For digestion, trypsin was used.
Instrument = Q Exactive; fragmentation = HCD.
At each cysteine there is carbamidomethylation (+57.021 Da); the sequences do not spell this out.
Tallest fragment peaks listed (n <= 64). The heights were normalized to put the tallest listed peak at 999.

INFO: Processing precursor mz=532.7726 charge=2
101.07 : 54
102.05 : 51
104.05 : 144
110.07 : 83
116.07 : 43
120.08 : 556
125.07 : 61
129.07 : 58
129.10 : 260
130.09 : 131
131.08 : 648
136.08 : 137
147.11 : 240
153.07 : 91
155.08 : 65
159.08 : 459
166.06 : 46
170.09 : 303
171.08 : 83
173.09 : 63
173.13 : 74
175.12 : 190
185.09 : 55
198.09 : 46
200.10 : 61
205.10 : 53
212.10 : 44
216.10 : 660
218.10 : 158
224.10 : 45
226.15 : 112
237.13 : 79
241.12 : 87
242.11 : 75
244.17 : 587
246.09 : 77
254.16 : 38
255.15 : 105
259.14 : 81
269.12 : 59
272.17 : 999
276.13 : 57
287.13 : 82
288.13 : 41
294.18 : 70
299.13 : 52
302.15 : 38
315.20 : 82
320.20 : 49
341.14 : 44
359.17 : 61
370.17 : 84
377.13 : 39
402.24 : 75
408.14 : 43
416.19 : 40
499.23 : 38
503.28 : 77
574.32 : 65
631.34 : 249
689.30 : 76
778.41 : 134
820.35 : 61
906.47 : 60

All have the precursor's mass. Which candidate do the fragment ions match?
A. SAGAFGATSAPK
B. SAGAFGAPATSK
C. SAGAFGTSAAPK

Answer A: SAGAFGATSAPK. For the b and y ions, the match counts are 12 for A, 9 for B and 10 for C.

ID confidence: 99%
Labelled peaks: {"b3+": 216.10, "a2+": 131.08, "y2+": 244.17, "F immonium": 120.08, "b2+": 159.08, "y1-H2O+": 129.10, "y7+": 631.34, "y1+": 147.11, "y8+": 778.41, "y1-NH3+": 130.09, "y2-H2O+": 226.15, "y3+": 315.20, "b4+": 287.13, "a4+": 259.14, "y5+": 503.28, "y4+": 402.24, "internal AT-H2O": 155.08, "y6+": 574.32, "internal AT": 173.09, "internal AGA": 200.10, "y10+": 906.47, "b4-H2O+": 269.12, "internal AG": 129.07, "internal GAF": 276.13, "internal AG-CO": 101.07, "internal FG": 205.10, "b3-H2O+": 198.09, "b5-H2O+": 416.19}